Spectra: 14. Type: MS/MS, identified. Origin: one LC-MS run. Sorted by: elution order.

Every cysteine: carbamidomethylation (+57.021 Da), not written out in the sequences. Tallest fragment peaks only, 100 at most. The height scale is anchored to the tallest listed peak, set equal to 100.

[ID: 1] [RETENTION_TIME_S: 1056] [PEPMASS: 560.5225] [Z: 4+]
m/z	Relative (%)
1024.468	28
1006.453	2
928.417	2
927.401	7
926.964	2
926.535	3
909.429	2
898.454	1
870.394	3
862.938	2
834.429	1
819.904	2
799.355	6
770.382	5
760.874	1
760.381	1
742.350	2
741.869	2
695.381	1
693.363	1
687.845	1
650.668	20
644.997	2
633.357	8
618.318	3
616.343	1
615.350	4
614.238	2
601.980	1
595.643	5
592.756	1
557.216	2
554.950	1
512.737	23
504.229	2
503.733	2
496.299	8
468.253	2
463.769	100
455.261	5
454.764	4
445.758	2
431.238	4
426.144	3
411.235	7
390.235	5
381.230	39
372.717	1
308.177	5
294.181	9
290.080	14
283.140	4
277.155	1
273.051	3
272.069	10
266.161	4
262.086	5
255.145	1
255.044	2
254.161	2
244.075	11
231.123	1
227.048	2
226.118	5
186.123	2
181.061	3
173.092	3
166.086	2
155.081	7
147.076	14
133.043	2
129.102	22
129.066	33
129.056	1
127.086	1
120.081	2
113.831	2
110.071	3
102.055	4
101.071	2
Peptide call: ECPGAGKGPQTDDPRNKHKF (99%)
Fragment annotation:
y7^2+ 463.769
y18^3+ 650.668
b2 290.080
b2-18 272.069
y2 294.181
internal-PRNK 496.299
internal-PRNKH 633.357
internal-KGPQ 411.235
y13^2+ 770.382
a2 262.086
internal-PGA 226.118
y7-17^2+ 455.261
a1 102.055
y3 431.238
internal-GPQ 283.140
imm. H 110.071
b4-18 426.144
y7 926.535
y17^3+ 618.318
y12^2+ 741.869
imm. F 120.081
internal-PGAGKG 468.253
internal-PQTDD 557.216
y17^2+ 926.964
imm. C(cam) 133.043
y15^2+ 862.938
imm. Q 101.071
y1 166.086
y14^2+ 834.429
y2-17 277.155
y16^2+ 898.454

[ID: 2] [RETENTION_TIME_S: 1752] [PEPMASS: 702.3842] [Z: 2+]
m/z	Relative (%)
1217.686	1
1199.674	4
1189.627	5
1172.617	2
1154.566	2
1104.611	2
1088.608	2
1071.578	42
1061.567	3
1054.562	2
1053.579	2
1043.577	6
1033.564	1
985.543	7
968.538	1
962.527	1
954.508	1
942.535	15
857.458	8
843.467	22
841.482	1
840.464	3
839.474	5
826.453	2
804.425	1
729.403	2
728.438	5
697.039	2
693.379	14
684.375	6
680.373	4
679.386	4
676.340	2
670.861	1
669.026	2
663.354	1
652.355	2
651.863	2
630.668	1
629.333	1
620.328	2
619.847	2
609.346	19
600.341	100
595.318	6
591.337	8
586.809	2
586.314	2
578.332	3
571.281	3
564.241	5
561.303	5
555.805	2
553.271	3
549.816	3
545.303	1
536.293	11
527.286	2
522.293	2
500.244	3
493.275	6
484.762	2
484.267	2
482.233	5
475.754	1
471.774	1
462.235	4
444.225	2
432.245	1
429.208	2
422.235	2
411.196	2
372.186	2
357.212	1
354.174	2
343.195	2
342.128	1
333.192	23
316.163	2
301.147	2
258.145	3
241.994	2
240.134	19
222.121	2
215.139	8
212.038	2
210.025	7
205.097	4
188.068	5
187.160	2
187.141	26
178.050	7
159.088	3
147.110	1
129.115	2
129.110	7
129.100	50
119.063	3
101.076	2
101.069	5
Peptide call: TLQTRKDVEKW (99%)
Fragment annotation:
b5 600.341
b9 1071.578
a2 187.141
y2 333.192
b7 843.467
internal-EK-18 240.134
b8 942.535
prec-18^2+ 693.379
b9^2+ 536.293
b10-18^2+ 591.337
b2 215.139
y9^2+ 595.318
a9 1043.577
y9 1189.627
y4 561.303
b6 728.438
b10 1199.674
y3 462.235
y1 205.097
y8 1061.567
internal-EK 258.145
b7^2+ 422.235
y2-17 316.163
b9-18^2+ 527.286
y3-18 444.225
y9-17^2+ 586.809
b3 343.195
y9-18^2+ 586.314
y10^2+ 651.863
internal-VEK 357.212
y6 804.425
b8^2+ 471.774

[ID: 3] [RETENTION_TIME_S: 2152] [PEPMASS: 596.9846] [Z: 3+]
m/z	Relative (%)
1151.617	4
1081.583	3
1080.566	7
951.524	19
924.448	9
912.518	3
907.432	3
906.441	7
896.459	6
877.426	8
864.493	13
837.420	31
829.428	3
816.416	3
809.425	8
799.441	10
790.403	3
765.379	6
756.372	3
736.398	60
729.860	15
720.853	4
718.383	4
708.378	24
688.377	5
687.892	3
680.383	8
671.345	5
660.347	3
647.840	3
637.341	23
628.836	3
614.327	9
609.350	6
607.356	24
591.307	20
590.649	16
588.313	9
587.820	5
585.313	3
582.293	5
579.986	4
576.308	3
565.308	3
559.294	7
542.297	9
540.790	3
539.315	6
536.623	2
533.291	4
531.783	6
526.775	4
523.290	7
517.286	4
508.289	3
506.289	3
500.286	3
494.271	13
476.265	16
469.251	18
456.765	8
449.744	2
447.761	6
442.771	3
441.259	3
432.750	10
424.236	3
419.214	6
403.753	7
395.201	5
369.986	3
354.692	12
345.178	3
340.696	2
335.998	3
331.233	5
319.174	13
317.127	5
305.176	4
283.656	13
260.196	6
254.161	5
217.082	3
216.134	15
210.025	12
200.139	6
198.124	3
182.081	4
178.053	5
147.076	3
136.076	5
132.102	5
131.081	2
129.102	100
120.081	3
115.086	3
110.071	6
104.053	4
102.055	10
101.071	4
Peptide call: GTIRADGKISEQSDAKL (99%)
Fragment annotation:
prec-17^3+ 591.307
b14^2+ 729.860
imm. E 102.055
b8 799.441
y11^2+ 588.313
b6 614.327
b9^2+ 456.765
y8 877.426
b9-18^2+ 447.761
b15^2+ 765.379
y2 260.196
y1 132.102
y3 331.233
b7 671.345
b14-18^2+ 720.853
imm. Q 101.071
y5 533.291
b15-18^2+ 756.372
b16^2+ 829.428
b9 912.518
y7 790.403
b10^2+ 500.286
b12^2+ 628.836
a2 131.081

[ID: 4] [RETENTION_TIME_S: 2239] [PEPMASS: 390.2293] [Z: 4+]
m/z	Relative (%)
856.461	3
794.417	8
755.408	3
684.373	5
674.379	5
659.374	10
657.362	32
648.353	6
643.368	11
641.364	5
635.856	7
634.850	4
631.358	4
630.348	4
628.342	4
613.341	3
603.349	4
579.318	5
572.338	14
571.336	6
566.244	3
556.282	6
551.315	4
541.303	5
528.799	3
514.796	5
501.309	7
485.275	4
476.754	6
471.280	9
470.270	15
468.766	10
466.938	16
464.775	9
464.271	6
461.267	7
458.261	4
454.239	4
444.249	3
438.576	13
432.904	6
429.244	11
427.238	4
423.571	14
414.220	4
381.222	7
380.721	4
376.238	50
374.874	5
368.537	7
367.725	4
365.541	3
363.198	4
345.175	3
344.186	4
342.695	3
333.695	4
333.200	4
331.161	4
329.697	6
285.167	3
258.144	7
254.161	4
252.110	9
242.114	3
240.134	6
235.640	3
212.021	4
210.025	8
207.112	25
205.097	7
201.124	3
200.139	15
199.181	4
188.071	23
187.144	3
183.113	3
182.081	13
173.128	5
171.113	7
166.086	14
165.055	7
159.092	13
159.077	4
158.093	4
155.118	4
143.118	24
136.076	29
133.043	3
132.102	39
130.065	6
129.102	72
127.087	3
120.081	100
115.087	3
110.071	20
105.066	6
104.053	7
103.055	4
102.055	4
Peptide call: KESLTAKEQRAAIL (90%)
Fragment annotation:
y1 132.102
b12^2+ 657.362
b12^3+ 438.576
y8^2+ 464.775
b2 258.144
b2-18 240.134
b12-18^2+ 648.353
b5-18 541.303
imm. E 102.055
b6 630.348
b4 458.261
b8^2+ 444.249
b3 345.175

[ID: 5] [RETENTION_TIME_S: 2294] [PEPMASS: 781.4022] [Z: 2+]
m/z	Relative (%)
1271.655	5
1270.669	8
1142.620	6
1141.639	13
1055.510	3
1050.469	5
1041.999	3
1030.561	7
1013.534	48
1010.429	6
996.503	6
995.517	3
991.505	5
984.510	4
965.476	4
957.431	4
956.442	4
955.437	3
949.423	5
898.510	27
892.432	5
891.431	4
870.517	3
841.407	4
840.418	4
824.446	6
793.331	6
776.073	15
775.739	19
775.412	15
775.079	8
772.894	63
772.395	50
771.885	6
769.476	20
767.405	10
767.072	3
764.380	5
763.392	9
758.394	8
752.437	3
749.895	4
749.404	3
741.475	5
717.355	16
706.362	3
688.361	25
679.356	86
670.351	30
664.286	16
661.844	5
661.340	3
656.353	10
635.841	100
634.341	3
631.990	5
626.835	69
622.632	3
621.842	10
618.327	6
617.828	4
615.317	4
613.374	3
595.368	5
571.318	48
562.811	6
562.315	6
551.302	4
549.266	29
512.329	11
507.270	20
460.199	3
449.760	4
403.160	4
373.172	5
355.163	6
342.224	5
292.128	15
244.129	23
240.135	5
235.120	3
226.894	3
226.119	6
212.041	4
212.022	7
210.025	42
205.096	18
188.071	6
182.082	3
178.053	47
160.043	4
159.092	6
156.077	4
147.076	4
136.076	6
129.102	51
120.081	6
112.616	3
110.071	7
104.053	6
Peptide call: KGRGITGVEDKESW (99%)
Fragment annotation:
b12^2+ 635.841
b13^2+ 679.356
b12-18^2+ 626.835
prec-17^2+ 772.894
prec-18^2+ 772.395
b10 1013.534
b11^2+ 571.318
b13-18^2+ 670.351
y4 549.266
b9 898.510
internal-DK 244.129
b10^2+ 507.270
y1 205.096
y5 664.286
y13^2+ 717.355
y2 292.128
b11 1141.639
b5 512.329
b12 1270.669
imm. W 159.092
b11-17^2+ 562.811
y6 793.331
b11-18^2+ 562.315
internal-EDK-18 355.163
b10-17 996.503
y8 949.423
b3 342.224
internal-EDK 373.172
y9 1050.469
b6-18 595.368
b9^2+ 449.760
y3-18 403.160
b10-18 995.517
b8-17 752.437
a9 870.517
internal-DKES 460.199
b6 613.374

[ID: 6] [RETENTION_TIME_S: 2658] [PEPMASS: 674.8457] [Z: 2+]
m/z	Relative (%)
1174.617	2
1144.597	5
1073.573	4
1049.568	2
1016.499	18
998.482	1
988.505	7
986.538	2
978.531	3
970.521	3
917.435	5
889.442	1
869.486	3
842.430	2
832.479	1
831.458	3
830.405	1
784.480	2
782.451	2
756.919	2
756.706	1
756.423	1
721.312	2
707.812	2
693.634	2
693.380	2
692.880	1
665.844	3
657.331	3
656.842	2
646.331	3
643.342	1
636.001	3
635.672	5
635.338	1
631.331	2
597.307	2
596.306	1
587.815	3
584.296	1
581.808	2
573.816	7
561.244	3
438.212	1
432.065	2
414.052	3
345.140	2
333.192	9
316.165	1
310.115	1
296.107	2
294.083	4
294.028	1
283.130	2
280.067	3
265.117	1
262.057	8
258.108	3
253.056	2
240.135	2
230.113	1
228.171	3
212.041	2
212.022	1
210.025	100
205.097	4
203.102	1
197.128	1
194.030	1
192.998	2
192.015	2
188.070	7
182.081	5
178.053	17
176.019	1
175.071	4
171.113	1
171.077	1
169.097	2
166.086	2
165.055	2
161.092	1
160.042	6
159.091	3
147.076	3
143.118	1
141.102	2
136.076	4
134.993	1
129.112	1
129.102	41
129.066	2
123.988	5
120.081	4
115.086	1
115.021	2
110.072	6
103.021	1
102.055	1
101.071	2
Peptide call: SSTSSDRPVVKW (99%)
Fragment annotation:
b10 1016.499
y2 333.192
a10 988.505
b9 917.435
b11 1144.597
y1 205.097
b2 175.071
y9 1073.573
b3-18 258.108
prec-18^2+ 665.844
a2 147.076
imm. W 159.091
y10^2+ 587.815
y10 1174.617
y6 784.480
y8 986.538
b7 721.312
b4-18 345.140
y11^2+ 631.331
y2-17 316.165
b10-18 998.482
imm. R 129.112
a9 889.442

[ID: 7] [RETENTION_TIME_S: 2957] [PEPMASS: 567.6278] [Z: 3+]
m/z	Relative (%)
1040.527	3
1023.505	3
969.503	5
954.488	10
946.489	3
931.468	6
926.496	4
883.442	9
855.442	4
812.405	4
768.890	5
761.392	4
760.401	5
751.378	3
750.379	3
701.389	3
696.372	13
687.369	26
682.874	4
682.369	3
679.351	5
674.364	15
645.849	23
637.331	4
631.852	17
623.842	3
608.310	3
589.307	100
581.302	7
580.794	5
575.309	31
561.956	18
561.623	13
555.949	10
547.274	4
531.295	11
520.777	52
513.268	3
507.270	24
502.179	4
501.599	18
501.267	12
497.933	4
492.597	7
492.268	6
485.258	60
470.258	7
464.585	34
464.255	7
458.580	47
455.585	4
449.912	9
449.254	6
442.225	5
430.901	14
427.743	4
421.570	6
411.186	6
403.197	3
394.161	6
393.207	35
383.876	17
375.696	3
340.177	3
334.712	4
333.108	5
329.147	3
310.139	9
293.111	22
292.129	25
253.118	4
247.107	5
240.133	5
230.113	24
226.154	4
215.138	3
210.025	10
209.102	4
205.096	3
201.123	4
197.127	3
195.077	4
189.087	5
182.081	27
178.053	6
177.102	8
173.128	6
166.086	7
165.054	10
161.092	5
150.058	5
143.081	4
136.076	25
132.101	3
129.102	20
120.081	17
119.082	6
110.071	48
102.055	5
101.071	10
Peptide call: RRLLEGEDAHLTQY (99%)
Fragment annotation:
b10^2+ 589.307
b8^2+ 485.258
b9^2+ 520.777
imm. H 110.071
y1 182.081
b12-18^2+ 687.369
imm. Y 136.076
y2-18 292.129
internal-TQ 230.113
b11^2+ 645.849
y2-17 293.111
prec-17^3+ 561.956
b12^2+ 696.372
prec-18^3+ 561.623
imm. Q 101.071
y2 310.139
y3 411.186
y3-17 394.161
b10-17^2+ 580.794
b8 969.503
b13^2+ 760.401
imm. E 102.055
b7^2+ 427.743
internal-AH 209.102
b5^2+ 334.712
b11-17^2+ 637.331
internal-LT 215.138
internal-LT-18 197.127

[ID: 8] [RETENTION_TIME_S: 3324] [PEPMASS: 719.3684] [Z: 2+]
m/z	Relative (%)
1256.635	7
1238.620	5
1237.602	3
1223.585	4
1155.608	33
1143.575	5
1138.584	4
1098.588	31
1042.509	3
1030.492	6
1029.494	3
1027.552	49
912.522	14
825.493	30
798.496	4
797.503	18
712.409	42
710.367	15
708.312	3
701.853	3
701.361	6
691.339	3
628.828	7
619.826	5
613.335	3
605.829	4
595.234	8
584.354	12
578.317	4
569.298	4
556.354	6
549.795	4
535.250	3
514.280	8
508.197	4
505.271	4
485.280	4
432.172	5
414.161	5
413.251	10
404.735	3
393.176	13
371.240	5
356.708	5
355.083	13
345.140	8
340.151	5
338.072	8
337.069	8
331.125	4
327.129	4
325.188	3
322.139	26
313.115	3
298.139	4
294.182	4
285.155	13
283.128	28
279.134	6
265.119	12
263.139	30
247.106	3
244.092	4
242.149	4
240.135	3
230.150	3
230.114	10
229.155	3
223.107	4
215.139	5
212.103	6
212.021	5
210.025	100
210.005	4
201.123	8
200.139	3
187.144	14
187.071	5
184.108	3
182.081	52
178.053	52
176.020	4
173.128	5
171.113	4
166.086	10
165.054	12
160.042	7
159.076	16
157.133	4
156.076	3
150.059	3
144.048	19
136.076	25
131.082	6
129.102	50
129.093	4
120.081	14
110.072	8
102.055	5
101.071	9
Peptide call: TIRNVQLSDAGTY (99%)
Fragment annotation:
y1 182.081
b9 1027.552
b6 712.409
b11 1155.608
b10 1098.588
b7 825.493
y2 283.128
y3-18 322.139
imm. Y 136.076
a7 797.503
internal-GT 159.076
prec-18^2+ 710.367
a2 187.144
b8 912.522
y4-18 393.176
y2-18 265.119
b5 584.354
b7^2+ 413.251
internal-AGT 230.114
imm. Q 101.071
b9^2+ 514.280
internal-LS 201.123
y6-18 595.234
internal-DAGT 345.140
b12^2+ 628.828
internal-GT-28 131.082
internal-AGT-18 212.103
a5 556.354
b3 371.240
b2 215.139
b12-18^2+ 619.826
y3 340.151
internal-LS-28 173.128
internal-DA 187.071
b6^2+ 356.708
b4 485.280
internal-DAG 244.092
b9-18^2+ 505.271
y5-18 508.197
b11-18^2+ 569.298
b11^2+ 578.317
b10^2+ 549.795
b11-17 1138.584
y11 1223.585
internal-SDAG 331.125
internal-QL 242.149
b7-17^2+ 404.735
y7-18 708.312

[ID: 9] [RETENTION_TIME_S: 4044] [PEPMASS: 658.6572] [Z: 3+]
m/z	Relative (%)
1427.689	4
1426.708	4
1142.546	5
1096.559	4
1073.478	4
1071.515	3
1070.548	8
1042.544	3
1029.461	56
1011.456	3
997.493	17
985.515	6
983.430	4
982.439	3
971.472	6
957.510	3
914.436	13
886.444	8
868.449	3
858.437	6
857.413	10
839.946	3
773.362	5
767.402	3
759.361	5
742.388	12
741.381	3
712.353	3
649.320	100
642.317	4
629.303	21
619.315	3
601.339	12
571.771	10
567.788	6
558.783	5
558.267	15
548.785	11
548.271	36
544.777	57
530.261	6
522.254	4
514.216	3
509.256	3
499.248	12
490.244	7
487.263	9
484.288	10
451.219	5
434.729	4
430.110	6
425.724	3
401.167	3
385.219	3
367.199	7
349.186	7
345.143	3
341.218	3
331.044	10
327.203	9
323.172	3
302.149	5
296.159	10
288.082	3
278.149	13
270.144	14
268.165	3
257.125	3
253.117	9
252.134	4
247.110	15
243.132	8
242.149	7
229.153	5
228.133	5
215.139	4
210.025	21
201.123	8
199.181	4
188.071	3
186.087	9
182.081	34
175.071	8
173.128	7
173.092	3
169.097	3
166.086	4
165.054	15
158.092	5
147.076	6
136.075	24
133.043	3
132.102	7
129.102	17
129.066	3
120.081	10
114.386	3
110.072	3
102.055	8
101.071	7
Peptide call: NAAKVPADTEVVCAPPTAY (99%)
Fragment annotation:
y5 548.271
y1 182.081
imm. Y 136.075
b10 997.493
internal-PTA 270.144
internal-PPT-18 278.149
b10^2+ 499.248
b11^2+ 548.785
b5 484.288
internal-PPT 296.159
y2 253.117
b2 186.087
imm. E 102.055
b10-18^2+ 490.244
internal-APPT 367.199
y5-18 530.261
a2 158.092
y4 451.219
b9^2+ 434.729
b14 1426.708
internal-PTA-18 252.134
b11 1096.559
b9 868.449
internal-PADTE 514.216
internal-VPA 268.165
imm. C(cam) 133.043
b4 385.219
b8 767.402
b3 257.125
b9-18^2+ 425.724
Looks chimeric with: SSLDGDLAGRYY, 2+, precursor 658.81. Ions: b2 175.071, y2 345.143, y4 558.267, y5 629.303, y6 742.388, y7 857.413, y8 914.436, y9 1029.461, y10 1142.546

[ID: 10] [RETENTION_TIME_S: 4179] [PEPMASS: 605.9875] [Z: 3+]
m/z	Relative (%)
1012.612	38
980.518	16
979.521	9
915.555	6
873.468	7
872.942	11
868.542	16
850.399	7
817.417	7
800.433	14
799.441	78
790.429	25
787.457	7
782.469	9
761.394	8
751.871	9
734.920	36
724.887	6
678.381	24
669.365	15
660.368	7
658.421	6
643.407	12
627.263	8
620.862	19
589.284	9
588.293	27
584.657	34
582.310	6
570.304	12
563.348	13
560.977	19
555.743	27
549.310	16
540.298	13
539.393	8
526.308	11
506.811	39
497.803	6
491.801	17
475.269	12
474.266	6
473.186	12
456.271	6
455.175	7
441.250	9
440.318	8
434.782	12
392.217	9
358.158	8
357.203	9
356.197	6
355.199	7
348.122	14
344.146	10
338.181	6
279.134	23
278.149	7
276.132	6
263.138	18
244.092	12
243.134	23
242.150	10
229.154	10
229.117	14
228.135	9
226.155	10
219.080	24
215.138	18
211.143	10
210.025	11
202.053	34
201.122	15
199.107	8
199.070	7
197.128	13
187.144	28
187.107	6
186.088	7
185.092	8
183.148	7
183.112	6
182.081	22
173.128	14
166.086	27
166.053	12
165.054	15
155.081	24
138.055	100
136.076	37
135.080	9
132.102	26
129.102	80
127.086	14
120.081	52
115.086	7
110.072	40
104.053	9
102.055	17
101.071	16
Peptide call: AM[Oxidation]ELDDLPKERLKEL (99%)
Fragment annotation:
y13^2+ 799.441
y8^2+ 506.811
y8 1012.612
y12^2+ 734.920
prec-64^3+ 584.657
y1 132.102
y13-18^2+ 790.429
y11^2+ 678.381
b2 219.080
b2-64 155.081
y2-18 243.134
y10^2+ 620.862
imm. E 102.055
y11-18^2+ 669.365
b3 348.122
y9^2+ 563.348
internal-ELDD 473.186
internal-LDD 344.146
imm. M 104.053
internal-ELD 358.158
b6-64 627.263
y6 787.457
internal-PKE 355.199
y5 658.421
y8-18^2+ 497.803
y7 915.555
y14^3+ 582.310

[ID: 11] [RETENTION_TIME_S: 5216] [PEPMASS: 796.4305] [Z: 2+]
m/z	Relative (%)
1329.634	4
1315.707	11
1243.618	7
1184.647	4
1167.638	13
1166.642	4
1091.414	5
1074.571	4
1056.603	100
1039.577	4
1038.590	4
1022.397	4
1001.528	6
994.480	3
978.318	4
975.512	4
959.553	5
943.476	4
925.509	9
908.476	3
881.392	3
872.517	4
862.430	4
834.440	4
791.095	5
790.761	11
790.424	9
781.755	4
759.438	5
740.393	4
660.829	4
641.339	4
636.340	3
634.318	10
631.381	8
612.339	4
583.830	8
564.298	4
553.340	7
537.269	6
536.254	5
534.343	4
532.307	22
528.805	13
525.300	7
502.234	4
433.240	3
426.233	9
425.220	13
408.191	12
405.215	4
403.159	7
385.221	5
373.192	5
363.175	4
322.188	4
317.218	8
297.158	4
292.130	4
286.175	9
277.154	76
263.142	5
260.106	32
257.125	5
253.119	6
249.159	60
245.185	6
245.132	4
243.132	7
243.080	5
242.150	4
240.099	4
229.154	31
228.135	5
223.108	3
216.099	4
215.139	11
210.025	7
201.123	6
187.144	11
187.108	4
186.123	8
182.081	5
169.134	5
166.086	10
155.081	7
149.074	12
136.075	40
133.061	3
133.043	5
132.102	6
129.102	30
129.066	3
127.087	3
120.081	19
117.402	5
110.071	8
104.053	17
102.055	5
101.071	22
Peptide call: YLMQPSLQVSQGKL (99%)
Fragment annotation:
y10 1056.603
b2 277.154
a2 249.159
imm. Y 136.075
internal-MQ 260.106
imm. Q 101.071
y5 532.307
imm. M 104.053
y11-17 1167.638
y10^2+ 528.805
b3 408.191
y12 1315.707
internal-QPSL 426.233
y6 631.381
internal-GK 186.123
y3 317.218
y11-18^2+ 583.830
internal-PSLQV 525.300
y1 132.102
internal-SL 201.123
y7 759.438
b4 536.254
internal-QV 228.135
y9 959.553
internal-LMQ 373.192
b8-18 943.476
y11-18 1166.642
internal-LQ 242.150
y10-18 1038.590
internal-SQ 216.099
y10-17 1039.577
internal-LM 245.132
y8 872.517
internal-VS 187.108

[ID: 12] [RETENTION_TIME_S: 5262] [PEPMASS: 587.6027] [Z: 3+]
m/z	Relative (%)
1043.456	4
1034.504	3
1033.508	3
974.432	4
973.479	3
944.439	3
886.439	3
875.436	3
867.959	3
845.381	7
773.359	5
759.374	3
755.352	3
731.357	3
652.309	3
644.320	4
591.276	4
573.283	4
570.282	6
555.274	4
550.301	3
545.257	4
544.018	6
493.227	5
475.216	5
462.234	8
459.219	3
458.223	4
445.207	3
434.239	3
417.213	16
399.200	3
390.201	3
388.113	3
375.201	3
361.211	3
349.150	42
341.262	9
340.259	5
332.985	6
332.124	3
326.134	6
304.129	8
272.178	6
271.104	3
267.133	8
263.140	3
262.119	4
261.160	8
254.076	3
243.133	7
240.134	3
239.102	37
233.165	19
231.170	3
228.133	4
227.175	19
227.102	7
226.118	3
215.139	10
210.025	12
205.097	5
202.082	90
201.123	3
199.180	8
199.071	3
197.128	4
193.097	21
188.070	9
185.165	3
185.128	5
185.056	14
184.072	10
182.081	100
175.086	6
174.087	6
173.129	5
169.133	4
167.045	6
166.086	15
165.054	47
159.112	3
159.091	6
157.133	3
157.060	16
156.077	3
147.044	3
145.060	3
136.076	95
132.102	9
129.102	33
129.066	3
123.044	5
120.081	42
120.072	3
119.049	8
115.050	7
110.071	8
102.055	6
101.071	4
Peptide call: SNFIESVKEEASNSGY (99%)
Fragment annotation:
y1 182.081
imm. Y 136.076
b2 202.082
imm. F 120.081
b3 349.150
y2 239.102
internal-FI-28 233.165
b2-17 185.056
internal-IE-28 215.139
b2-18 184.072
b4 462.234
internal-FI 261.160
internal-IE 243.133
a2 174.087
imm. E 102.055
y3 326.134
internal-NF 262.119
internal-KEEA 458.223
b5 591.276
b12-18^2+ 652.309
a4 434.239
internal-SG 145.060
b3-17 332.124
b9 1034.504
internal-NFI 375.201
internal-FIE 390.201
b4-17 445.207

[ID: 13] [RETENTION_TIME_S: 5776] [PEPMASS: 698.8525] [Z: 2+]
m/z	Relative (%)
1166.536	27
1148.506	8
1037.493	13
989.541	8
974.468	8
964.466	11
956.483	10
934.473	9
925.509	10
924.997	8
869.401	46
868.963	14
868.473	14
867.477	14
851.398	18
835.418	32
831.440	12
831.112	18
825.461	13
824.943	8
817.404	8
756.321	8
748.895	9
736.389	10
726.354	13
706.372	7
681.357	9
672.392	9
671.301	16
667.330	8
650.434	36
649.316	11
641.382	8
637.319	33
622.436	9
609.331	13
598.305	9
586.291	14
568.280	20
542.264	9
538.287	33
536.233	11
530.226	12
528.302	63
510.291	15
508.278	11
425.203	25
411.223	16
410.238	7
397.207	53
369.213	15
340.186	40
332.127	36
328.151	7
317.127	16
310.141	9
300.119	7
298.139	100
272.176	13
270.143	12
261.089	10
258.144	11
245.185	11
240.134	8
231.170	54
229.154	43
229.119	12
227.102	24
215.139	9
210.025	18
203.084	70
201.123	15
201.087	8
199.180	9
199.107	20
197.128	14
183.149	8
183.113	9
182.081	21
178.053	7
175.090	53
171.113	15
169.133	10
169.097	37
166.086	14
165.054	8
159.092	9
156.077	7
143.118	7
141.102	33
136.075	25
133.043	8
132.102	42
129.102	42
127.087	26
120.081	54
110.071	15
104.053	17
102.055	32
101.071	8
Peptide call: AMEPTPELPAEVL (99%)
Fragment annotation:
internal-PAE 298.139
b2 203.084
y5 528.302
y2 231.170
a2 175.090
internal-PAEV 397.207
b8 869.401
y1 132.102
internal-PEL 340.186
b3 332.127
internal-PELPAE 637.319
internal-PTPEL 538.287
imm. E 102.055
b11 1166.536
internal-EPTP 425.203
b8-18 851.398
imm. M 104.053
internal-ELPA 411.223
y5-18 510.291
y8 isotope 868.473
y8 867.477
b10 1037.493
b5 530.226
internal-PELPA 508.278
internal-EPT-18 310.141
y6 641.382
b7 756.321
internal-EPT 328.151

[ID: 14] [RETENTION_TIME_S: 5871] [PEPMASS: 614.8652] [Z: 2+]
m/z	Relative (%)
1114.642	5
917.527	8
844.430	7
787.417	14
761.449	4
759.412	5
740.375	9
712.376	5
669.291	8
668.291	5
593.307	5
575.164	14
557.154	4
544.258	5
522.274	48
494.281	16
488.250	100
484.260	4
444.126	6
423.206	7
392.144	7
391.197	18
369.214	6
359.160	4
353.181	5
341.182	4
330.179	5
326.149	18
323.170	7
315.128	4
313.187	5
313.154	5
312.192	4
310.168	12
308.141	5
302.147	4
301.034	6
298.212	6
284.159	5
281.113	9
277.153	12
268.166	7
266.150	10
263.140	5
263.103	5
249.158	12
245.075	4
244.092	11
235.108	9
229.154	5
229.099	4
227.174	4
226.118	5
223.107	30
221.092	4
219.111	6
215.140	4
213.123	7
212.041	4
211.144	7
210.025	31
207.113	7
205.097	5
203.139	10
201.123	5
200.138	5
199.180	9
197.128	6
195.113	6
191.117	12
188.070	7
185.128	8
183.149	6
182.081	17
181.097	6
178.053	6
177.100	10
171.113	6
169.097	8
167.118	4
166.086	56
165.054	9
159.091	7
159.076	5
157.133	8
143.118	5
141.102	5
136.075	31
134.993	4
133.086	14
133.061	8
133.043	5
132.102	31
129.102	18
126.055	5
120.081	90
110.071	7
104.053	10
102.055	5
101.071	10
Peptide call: [Acetyl]-AVVGVSSVSRLL (90%)
Fragment annotation:
y1 132.102
a2 185.128
b2 213.123
b2-18 195.113
b4 369.214
y7 761.449
y2-18 227.174
b3 312.192
b10-17^2+ 484.260

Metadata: The origin of the sample is Homo sapiens. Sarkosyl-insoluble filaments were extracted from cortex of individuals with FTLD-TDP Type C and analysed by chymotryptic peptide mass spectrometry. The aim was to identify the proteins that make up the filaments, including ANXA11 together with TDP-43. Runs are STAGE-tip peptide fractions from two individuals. Proteins were cut into peptides with chymotrypsin. Instrument: Q Exactive Plus; fragmentation: HCD.